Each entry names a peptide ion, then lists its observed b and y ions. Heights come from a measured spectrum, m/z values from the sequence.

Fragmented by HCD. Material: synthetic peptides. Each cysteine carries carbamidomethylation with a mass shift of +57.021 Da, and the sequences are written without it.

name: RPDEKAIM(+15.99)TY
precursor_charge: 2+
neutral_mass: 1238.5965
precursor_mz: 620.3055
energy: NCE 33
mz_values: [182.081, 254.161, 283.129, 349.185, 369.188, 405.727, 430.164, 479.245, 498.231, 529.769, 626.326, 697.363, 810.447, 871.423, 957.482, 1083.503]
intensity_values: [278, 194, 556, 111, 500, 139, 222, 250, 111, 194, 417, 778, 1000, 83, 250, 28]
label: ["y1", "b2", "y2", "b6(2+)", "b3", "b7(2+)", "y3", "b8(2+)", "b4", "b9(2+)", "b5", "b6", "b7", "y7", "b8", "y9"]

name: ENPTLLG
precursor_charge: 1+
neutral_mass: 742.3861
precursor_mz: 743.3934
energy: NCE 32
mz_values: [189.123, 244.093, 302.207, 341.146, 442.193, 500.308, 555.277, 668.361]
intensity_values: [83, 1000, 146, 125, 458, 688, 292, 125]
label: ["y2", "b2", "y3", "b3", "b4", "y5", "b5", "b6"]

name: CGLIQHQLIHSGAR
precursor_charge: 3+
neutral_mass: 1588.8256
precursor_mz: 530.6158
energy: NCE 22
mz_values: [218.059, 264.138, 303.178, 320.680, 331.143, 377.222, 390.210, 419.205, 441.251, 444.228, 475.747, 509.781, 527.268, 532.289, 573.810, 600.819, 630.352, 640.353, 686.894, 709.345, 715.405, 753.437, 950.488, 1063.572]
intensity_values: [259, 333, 37, 74, 667, 37, 259, 222, 74, 74, 296, 481, 556, 74, 593, 74, 1000, 185, 444, 74, 370, 74, 37, 74]
label: ["b2", "y5(2+)", "y3", "y6(2+)", "b3", "y7(2+)", "y4", "b7(2+)", "y8(2+)", "b4", "b8(2+)", "y9(2+)", "y5", "b9(2+)", "y10(2+)", "b10(2+)", "y11(2+)", "y6", "y12(2+)", "b6", "y13(2+)", "y7", "b8", "b9"]

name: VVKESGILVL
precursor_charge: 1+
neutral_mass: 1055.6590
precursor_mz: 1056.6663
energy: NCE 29
mz_values: [327.239, 456.282, 543.314, 600.335, 713.419, 826.503, 858.529, 925.572, 957.598]
intensity_values: [70, 260, 140, 190, 620, 730, 230, 1000, 40]
label: ["b3", "b4", "b5", "b6", "b7", "b8", "y8", "b9", "y9"]

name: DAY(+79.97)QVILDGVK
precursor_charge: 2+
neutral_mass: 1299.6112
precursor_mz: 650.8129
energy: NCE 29
mz_values: [147.113, 187.071, 246.181, 303.203, 418.230, 430.101, 531.314, 557.781, 558.160, 593.299, 644.398, 657.228, 743.466, 770.312, 871.525, 883.396, 1055.444, 1114.554]
intensity_values: [140, 210, 20, 290, 300, 360, 710, 10, 360, 60, 1000, 310, 680, 80, 470, 20, 10, 490]
label: ["y1", "b2", "y2", "y3", "y4", "b3", "y5", "y9(2+)", "b4", "y10(2+)", "y6", "b5", "y7", "b6", "y8", "b7", "b9", "y9"]

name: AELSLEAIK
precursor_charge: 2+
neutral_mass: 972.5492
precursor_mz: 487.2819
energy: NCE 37
mz_values: [147.113, 201.087, 260.197, 314.171, 331.234, 401.203, 460.277, 514.287, 573.361, 660.393, 773.477, 902.519]
intensity_values: [257, 1000, 230, 284, 338, 554, 257, 203, 203, 608, 419, 41]
label: ["y1", "b2", "y2", "b3", "y3", "b4", "y4", "b5", "y5", "y6", "y7", "y8"]

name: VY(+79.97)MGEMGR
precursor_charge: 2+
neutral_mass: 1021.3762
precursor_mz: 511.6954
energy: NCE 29
mz_values: [175.119, 232.140, 343.105, 363.181, 474.146, 492.223, 549.245, 660.210, 680.285, 923.315]
intensity_values: [60, 30, 620, 90, 50, 50, 410, 20, 1000, 630]
label: ["y1", "y2", "b2", "y3", "b3", "y4", "y5", "b5", "y6", "y7"]

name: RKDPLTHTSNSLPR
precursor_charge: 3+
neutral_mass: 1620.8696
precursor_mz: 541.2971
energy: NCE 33
mz_values: [175.119, 272.172, 305.687, 385.256, 400.230, 424.741, 456.238, 472.288, 475.264, 506.762, 518.780, 586.331, 610.367, 611.831, 619.318, 673.363, 711.415, 774.410, 911.469, 1012.517]
intensity_values: [269, 154, 38, 77, 1000, 808, 385, 77, 269, 231, 38, 231, 115, 615, 77, 846, 192, 961, 192, 154]
label: ["y1", "y2", "b5(2+)", "y3", "b3", "b7(2+)", "y8(2+)", "y4", "b8(2+)", "y9(2+)", "b9(2+)", "y5", "b5", "y11(2+)", "b11(2+)", "y6", "b6", "y7", "y8", "y9"]

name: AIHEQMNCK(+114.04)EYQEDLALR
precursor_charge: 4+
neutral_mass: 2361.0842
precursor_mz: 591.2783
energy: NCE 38
mz_values: [175.119, 185.128, 226.119, 236.666, 288.203, 290.148, 322.187, 359.240, 412.690, 451.230, 472.324, 492.705, 579.289, 587.351, 613.774, 678.295, 692.303, 710.329, 716.394, 824.372, 844.452, 984.403, 1002.433, 1007.516, 1136.558, 1226.541, 1355.583]
intensity_values: [580, 130, 20, 30, 360, 30, 380, 1000, 30, 320, 950, 20, 510, 780, 40, 60, 20, 260, 710, 240, 140, 200, 90, 120, 80, 20, 20]
label: ["y1", "b2", "b4(2+)", "y4(2+)", "y2", "b5(2+)", "b3", "y3", "b7(2+)", "b4", "y4", "b8(2+)", "b5", "y5", "b9(2+)", "b10(2+)", "b16(3+)", "b6", "y6", "b7", "y7", "b8", "b15(2+)", "y8", "y9", "b9", "b10"]

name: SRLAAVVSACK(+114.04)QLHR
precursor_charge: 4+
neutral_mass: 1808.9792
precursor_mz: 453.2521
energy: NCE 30
mz_values: [175.119, 244.140, 250.153, 299.687, 312.178, 357.224, 371.858, 392.737, 398.233, 404.880, 425.262, 428.262, 478.248, 485.261, 499.299, 513.767, 553.320, 557.283, 598.367, 606.817, 656.351, 697.436, 795.458, 855.505, 955.489, 1026.526, 1113.558]
intensity_values: [190, 20, 10, 10, 180, 20, 30, 10, 20, 10, 120, 130, 270, 30, 820, 260, 130, 1000, 760, 420, 30, 60, 110, 20, 80, 20, 30]
label: ["y1", "b2", "b5(2+)", "b6(2+)", "y2", "b3", "y8(3+)", "b8(2+)", "y5(2+)", "y9(3+)", "y3", "b4", "y6(2+)", "y12(3+)", "b5", "y7(2+)", "y4", "y8(2+)", "b6", "y9(2+)", "y10(2+)", "b7", "y5", "b9", "y6", "y7", "y8"]